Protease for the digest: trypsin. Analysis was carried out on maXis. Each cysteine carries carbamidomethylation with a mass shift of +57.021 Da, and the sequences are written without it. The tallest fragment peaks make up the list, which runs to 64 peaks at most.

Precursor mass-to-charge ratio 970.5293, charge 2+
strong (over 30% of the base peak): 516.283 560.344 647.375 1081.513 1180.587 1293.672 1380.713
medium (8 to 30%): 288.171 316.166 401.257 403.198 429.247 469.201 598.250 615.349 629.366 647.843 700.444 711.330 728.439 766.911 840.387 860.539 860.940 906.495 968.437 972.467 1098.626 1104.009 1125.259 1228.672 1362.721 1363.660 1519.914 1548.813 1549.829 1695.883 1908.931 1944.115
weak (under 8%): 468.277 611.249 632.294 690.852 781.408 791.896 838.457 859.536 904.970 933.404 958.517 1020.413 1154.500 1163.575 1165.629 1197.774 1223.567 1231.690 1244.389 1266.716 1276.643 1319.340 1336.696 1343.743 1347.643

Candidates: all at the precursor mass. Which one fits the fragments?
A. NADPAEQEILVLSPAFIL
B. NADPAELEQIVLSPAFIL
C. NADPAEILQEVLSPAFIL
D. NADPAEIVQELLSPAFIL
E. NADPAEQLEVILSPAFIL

Select B (NADPAELEQIVLSPAFIL).

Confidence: highly likely
Peaks accounted for: 316.166 = internal PAF | 403.198 = internal SPAF | 469.201 = b5 | 560.344 = y5 | 598.250 = b6 | 629.366 = y6-H2O | 647.375 = y6 | 711.330 = b7 | 840.387 = b8 | 859.536 = y8 | 968.437 = b9 | 1081.513 = b10 | 1163.575 = b11-NH3 | 1180.587 = b11 | 1276.643 = b12-NH3 | 1293.672 = b12 | 1363.660 = b13-NH3 | 1380.713 = b13 | 1548.813 = b15 | 1695.883 = b16